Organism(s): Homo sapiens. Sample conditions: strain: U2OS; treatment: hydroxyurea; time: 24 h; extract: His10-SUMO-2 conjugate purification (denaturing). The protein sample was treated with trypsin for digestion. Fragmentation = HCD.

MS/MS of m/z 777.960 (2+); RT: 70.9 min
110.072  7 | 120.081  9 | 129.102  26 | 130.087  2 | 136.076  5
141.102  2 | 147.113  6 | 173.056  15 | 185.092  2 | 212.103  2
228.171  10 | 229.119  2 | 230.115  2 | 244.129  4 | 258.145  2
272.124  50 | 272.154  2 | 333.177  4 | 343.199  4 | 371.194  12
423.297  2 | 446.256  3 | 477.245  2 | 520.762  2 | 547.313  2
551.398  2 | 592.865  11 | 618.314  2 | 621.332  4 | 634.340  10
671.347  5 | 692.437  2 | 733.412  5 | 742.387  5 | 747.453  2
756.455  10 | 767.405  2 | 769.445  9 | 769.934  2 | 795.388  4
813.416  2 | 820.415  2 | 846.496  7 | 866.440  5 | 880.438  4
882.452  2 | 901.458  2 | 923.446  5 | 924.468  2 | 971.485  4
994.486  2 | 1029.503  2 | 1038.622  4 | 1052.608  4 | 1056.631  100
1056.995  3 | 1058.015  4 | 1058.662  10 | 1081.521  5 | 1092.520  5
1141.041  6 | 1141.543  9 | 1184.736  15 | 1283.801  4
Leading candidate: (carb)-EVVKPLLVSTLGEK (high)
PTMs: carbamylation on the N-terminus
Elemental formula: C70H123N17O22
Backbone bonds with an ion: 11 of 13
From protein: Methyl-CpG-binding protein 2 (MECP2, P51608)
Position in protein: 318-331
Protein's organism: Homo sapiens
Stretches of unproven order: P5-L6, G12-E13
Explained peaks: 1056.63 = y10, 272.12 = b2, 129.10 = y1-18, 1184.74 = y11, 173.06 = b1, 371.19 = b3, 592.87 = y11^2, 634.34 = y6, 228.17 = VK internal, 769.45 = precursor-17^2, 846.50 = y8, 147.11 = y1, 733.41 = y7, 1038.62 = y10-18, 1283.80 = y12, 244.13 = a2, 343.20 = a3, 333.18 = y3, 446.26 = y4, 547.31 = y5, 423.30 = PLLV internal, 130.09 = y1-17, 258.15 = y2-18